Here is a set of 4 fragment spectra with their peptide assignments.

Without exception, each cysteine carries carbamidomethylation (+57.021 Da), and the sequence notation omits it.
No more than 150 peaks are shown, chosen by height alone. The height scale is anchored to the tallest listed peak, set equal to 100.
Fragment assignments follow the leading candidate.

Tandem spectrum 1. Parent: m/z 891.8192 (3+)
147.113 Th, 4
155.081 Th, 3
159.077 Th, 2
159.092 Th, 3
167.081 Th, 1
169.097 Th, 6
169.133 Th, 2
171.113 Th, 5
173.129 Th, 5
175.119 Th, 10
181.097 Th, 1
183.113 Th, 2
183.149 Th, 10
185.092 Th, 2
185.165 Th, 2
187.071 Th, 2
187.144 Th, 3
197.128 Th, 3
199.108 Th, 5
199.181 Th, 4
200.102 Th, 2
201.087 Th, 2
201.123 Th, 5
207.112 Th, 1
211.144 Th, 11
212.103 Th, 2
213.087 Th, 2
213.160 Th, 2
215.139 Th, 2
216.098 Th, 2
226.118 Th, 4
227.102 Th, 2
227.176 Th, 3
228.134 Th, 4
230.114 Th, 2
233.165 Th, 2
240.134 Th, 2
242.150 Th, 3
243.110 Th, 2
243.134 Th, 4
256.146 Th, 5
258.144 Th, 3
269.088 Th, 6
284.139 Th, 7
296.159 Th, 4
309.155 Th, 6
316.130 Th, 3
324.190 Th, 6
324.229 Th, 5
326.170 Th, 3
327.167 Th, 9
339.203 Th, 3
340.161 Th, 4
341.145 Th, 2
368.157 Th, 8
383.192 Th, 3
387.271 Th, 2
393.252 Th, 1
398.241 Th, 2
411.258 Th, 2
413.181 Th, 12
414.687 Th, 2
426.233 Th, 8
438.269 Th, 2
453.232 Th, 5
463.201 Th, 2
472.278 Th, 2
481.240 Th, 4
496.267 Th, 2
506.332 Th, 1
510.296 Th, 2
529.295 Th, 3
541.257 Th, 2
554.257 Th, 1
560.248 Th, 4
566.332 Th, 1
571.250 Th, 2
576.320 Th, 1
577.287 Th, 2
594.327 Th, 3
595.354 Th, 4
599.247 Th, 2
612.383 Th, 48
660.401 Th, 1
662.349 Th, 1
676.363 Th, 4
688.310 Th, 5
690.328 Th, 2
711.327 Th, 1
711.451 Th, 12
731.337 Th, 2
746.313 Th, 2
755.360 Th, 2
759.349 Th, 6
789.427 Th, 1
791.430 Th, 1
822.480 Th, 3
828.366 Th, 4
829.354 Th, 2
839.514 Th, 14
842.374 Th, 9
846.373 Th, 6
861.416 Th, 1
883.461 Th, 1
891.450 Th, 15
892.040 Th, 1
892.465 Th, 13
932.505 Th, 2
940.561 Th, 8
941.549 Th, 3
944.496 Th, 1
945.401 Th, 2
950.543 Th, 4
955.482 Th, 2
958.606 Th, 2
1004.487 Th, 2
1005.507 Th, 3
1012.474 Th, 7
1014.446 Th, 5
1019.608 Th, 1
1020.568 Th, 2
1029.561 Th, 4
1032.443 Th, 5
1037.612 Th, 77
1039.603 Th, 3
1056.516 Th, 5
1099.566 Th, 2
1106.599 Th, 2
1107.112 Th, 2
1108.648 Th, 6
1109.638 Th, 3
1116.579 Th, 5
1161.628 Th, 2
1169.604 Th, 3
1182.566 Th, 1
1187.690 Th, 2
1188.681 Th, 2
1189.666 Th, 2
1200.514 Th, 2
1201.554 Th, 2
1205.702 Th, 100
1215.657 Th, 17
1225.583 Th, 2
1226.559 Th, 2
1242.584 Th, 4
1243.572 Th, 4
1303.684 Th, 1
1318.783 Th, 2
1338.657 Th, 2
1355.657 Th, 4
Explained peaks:
  175.119 y1
  387.271 y3
  612.383 y5
  711.451 y6
  839.514 y7
  940.561 y8
  1037.612 y9
  1108.648 y10
  1205.702 y11
  1318.783 y12
  187.071 b2
  599.247 b5
  746.313 b6
  1032.443 b9
  1242.584 b11
  1355.657 b12
  595.354 y5-NH3
  822.480 y7-NH3
  1019.608 y9-H2O
  1187.690 y11-H2O
  1188.681 y11-NH3
  159.077 a2
  571.250 a5
  167.081 int(SP-H2O)
  169.097 int(PA)
  169.133 int(VP-CO)
  171.113 int(PT-CO)
  181.097 int(PT-H2O)
  183.149 int(PL-CO)
  185.092 int(SP)
  185.165 int(LV-CO)
  197.128 int(VP)
  199.108 int(PT)
  199.181 int(LL-CO)
  200.102 int(QA)
  211.144 int(PL)
  212.103 int(TQ-H2O)
  213.160 int(LV)
  226.118 int(PQ)
  227.102 int(EP)
  227.176 int(LL)
  228.134 int(QV)
  230.114 int(TQ)
  242.150 int(QL)
  256.146 int(PW-CO)
  284.139 int(PW)
  309.155 int(PTQ-H2O)
  316.130 int(WE)
  324.229 int(PLL)
  327.167 int(PTQ)
  339.203 int(PQL)
  411.258 int(SPLL)
  413.181 int(EPW)
  426.233 int(PTQV)
  438.269 int(VPQL)
  463.201 int(WEF)
  560.248 int(PWEF)
  594.327 int(PAPTQV)
  688.310 int(PWEFQ)
  759.349 int(PWEFQA)
  159.092 immonium W
Peptide candidates: {"GEPWEFQASPLLLPAPTQVPQLVR": "90%"}
Elemental formula: C125H193N31O34
Calculated mass: 2672.4326 Da
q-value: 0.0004
Stretches of unproven order: G1-E2, P3-E5, Q7-S9, P10-L11, P20-Q21, L22-V23

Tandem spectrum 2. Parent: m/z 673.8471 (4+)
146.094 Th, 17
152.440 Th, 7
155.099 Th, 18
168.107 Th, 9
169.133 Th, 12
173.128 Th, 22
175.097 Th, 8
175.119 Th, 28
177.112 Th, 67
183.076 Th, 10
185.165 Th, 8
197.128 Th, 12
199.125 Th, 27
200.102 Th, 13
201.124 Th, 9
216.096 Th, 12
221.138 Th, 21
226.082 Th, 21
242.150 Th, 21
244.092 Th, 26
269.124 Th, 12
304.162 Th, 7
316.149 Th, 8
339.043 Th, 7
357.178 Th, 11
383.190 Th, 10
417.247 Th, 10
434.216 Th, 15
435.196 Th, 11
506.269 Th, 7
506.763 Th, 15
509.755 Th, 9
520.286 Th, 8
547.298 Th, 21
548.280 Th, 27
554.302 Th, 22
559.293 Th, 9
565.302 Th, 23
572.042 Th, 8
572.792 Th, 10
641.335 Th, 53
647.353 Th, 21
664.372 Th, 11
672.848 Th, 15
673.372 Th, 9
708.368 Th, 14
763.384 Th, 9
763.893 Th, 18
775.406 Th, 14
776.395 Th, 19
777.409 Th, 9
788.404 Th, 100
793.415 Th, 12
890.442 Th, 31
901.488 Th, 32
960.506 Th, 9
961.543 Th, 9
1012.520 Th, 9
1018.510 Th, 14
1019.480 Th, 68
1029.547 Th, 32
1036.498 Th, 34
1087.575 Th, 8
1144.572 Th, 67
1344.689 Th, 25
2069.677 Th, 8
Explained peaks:
  175.119 y1
  304.162 y2
  417.247 y3
  554.302 y4
  641.335 y5
  788.404 y6
  901.488 y7
  1029.547 y8
  1144.572 y9
  572.792 y9++
  1344.689 y11
  708.368 y12++
  216.096 b2
  565.302 b5
  664.372 b6
  793.415 b7
  1036.498 b9
  1012.520 y8-NH3
  506.269 y8-H2O++
  506.763 y8-NH3++
  763.384 y13-H2O++
  763.893 y13-NH3++
  434.216 b4-H2O
  435.196 b4-NH3
  547.298 b5-H2O
  548.280 b5-NH3
  647.353 b6-NH3
  775.406 b7-H2O
  776.395 b7-NH3
  890.442 b8-NH3
  1018.510 b9-H2O
  1019.480 b9-NH3
  509.755 b9-H2O++
  173.128 int(SI-CO)
  200.102 int(QA)
  201.124 int(SI)
  226.082 int(EN-H2O)
  242.150 int(IQ)
  244.092 int(EN)
  316.149 int(SID)
  357.178 int(NEI)
Peptide candidates: {"QSVHLVENEIQASIDQIFSHLER": "99%"}
Elemental formula: C117H186N34O39
Calculated mass: 2691.3616 Da
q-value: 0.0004
Stretches of unproven order: Q1-S2, V3-L5, N8-E9, I10-Q11, S13-I14

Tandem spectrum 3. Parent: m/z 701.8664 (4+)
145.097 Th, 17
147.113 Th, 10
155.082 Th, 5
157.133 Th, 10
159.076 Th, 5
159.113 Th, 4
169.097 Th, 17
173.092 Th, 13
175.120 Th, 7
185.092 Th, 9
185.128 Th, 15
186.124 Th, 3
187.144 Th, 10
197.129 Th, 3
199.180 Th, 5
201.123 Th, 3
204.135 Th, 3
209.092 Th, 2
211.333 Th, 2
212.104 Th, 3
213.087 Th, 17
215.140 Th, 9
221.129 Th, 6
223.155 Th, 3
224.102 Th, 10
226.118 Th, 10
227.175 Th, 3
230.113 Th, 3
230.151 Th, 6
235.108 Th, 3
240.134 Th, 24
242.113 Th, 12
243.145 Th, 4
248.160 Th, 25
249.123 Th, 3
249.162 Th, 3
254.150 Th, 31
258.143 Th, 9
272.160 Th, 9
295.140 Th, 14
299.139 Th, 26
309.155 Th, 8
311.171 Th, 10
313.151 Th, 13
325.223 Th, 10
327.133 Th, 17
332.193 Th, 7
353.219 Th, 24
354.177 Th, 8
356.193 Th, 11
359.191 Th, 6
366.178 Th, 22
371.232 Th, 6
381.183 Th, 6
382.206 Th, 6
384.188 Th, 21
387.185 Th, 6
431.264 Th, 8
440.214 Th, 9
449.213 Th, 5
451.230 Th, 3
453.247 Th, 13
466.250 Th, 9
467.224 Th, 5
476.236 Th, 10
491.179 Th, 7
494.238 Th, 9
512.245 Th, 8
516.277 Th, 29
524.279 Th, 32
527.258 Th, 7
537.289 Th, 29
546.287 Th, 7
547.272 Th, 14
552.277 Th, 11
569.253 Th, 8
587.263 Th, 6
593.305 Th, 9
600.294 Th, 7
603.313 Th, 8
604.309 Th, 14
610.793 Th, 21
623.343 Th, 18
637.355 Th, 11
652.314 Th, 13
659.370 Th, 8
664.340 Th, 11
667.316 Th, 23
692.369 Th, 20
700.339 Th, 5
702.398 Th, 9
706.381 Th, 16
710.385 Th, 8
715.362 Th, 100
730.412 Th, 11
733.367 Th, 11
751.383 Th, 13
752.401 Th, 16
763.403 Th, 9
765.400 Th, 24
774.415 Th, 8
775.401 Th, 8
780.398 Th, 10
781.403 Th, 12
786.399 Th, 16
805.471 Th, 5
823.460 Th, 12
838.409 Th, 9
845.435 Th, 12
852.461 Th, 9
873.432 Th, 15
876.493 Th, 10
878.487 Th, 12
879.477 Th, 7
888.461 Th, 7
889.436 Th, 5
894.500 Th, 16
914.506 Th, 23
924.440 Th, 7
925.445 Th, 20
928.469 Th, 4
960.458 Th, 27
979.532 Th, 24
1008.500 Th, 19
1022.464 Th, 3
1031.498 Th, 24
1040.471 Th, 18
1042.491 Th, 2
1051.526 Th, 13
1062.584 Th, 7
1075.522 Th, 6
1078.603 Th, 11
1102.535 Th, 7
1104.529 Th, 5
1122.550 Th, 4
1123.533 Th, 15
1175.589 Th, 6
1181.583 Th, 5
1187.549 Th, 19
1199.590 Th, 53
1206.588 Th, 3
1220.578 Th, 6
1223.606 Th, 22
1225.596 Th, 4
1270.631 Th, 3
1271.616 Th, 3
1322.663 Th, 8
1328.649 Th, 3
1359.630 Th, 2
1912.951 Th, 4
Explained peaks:
  147.113 y1
  476.236 y4
  547.272 y5
  715.362 y7
  786.399 y8
  873.432 y9
  960.458 y10
  1031.498 y11
  1102.535 y12
  1199.590 y13
  600.294 y13++
  1270.631 y14
  185.128 b2
  272.160 b3
  371.232 b4
  823.460 b10
  894.500 b11
  258.143 y2-H2O
  387.185 y3-H2O
  1181.583 y13-H2O
  254.150 b3-H2O
  353.219 b4-H2O
  706.381 b9-H2O
  876.493 b11-H2O
  1062.584 b13-H2O
  157.133 a2
  212.104 int(SAA-H2O)
  224.102 int(PGS-H2O)
  226.118 int(PAG)
  230.113 int(SAA)
  240.134 int(AAP)
  242.113 int(PGS)
  311.171 int(AAPA)
  313.151 int(APGS)
  354.177 int(PAGGA)
  384.188 int(PGSAA)
  440.214 int(PAAAE)
  453.247 int(PAGGAV)
  569.253 int(PAAAEE)
Peptide candidates: {"LASVPAGGAVAVSAAPGSAAPAASSAPAAAEEK": "90%"}
Elemental formula: C120H198N34O43
Calculated mass: 2803.4352 Da
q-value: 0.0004
Stretches of unproven order: L1-A2, P5-V10, V12-A19, P27-A28, A30-E32

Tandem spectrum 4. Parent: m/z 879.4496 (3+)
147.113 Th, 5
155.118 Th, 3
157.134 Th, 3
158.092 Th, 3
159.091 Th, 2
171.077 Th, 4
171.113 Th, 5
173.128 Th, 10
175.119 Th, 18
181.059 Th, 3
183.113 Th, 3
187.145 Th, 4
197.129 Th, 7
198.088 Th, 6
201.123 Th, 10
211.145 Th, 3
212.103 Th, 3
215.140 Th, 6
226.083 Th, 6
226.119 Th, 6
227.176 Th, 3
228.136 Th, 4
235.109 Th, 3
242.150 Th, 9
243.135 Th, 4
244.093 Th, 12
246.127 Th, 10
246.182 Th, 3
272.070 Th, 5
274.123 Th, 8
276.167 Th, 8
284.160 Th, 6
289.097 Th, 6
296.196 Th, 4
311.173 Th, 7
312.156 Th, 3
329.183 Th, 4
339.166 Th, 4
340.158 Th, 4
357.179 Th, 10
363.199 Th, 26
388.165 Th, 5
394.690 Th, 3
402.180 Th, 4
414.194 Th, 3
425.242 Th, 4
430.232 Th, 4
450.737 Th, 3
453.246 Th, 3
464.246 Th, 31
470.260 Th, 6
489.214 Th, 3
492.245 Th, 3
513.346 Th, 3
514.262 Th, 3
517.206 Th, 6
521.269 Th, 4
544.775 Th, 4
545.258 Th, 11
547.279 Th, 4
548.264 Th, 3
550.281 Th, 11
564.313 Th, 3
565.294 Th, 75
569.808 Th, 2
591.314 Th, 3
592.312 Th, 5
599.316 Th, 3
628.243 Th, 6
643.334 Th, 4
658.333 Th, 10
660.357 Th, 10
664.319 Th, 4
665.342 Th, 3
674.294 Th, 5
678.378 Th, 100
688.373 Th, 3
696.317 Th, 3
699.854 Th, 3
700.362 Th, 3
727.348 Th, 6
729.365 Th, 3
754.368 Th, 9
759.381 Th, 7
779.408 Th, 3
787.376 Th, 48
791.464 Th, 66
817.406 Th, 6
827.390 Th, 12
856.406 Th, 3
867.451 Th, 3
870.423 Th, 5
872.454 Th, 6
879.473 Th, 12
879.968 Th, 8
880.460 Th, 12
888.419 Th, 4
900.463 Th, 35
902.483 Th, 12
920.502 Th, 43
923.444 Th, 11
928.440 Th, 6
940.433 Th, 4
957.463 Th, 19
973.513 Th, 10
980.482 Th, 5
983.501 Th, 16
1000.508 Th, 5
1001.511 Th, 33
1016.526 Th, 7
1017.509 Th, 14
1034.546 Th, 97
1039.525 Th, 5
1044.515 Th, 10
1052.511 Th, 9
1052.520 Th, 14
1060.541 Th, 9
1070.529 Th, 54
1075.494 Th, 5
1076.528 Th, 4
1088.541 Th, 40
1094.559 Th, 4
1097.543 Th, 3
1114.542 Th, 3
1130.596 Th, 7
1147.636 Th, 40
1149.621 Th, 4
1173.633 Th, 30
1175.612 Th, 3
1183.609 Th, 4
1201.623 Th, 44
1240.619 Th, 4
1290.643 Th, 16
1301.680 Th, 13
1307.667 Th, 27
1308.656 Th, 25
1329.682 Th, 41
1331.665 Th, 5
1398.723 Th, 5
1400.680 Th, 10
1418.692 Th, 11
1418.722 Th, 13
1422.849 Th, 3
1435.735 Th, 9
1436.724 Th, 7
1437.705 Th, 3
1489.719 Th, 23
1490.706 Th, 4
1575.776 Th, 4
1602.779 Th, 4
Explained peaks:
  175.119 y1
  276.167 y2
  363.199 y3
  464.246 y4
  565.294 y5
  678.378 y6
  791.464 y7
  920.502 y8
  1034.546 y9
  1147.636 y10
  1307.667 y11
  1435.735 y12
  274.123 b2
  658.333 b5
  787.376 b6
  900.463 b7
  450.737 b7++
  1001.511 b8
  1088.541 b9
  544.775 b9++
  1201.623 b10
  1329.682 b11
  665.342 b11++
  1489.719 b12
  1602.779 b13
  923.444 b15++
  158.092 y1-NH3
  547.279 y5-H2O
  548.264 y5-NH3
  902.483 y8-H2O
  1016.526 y9-H2O
  1017.509 y9-NH3
  1130.596 y10-NH3
  1290.643 y11-NH3
  1418.692 y12-NH3
  983.501 b8-H2O
  1070.529 b9-H2O
  1183.609 b10-H2O
  592.312 b10-H2O++
  246.127 a2
  759.381 a6
  973.513 a8
  1060.541 a9
  1173.633 a10
  1301.680 a11
  173.128 int(SL-CO)
  183.113 int(SL-H2O)
  187.145 int(LT-CO)
  197.129 int(LT-H2O)
  201.123 int(SL)
  215.140 int(LT)
  226.083 int(NE-H2O)
  227.176 int(IL)
  228.136 int(LN)
  242.150 int(LQ)
  243.135 int(LE)
  244.093 int(NE)
  289.097 int(QC)
  311.173 int(SLQ-H2O)
  329.183 int(SLQ)
  339.166 int(LNE-H2O)
  357.179 int(LNE)
  388.165 int(CLN)
  402.180 int(LQC)
  430.232 int(TSLQ)
  470.260 int(LNEI)
  489.214 int(SLQC)
  514.262 int(DRLE)
  517.206 int(CLNE)
Peptide candidates: {"LCDRLELTSLQCLNEILTTSTR": "99%"}
Elemental formula: C109H190N32O39S2
Calculated mass: 2635.3309 Da
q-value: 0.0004
Stretches of unproven order: L1-C2, D3-L5

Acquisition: Sampled organism(s): Cricetulus griseus. Digestion protease: trypsin. Mass spectrometer: Q Exactive HF. Peaks come from MaxQuant's processed lists, in which most multiply charged fragments are given as 1+.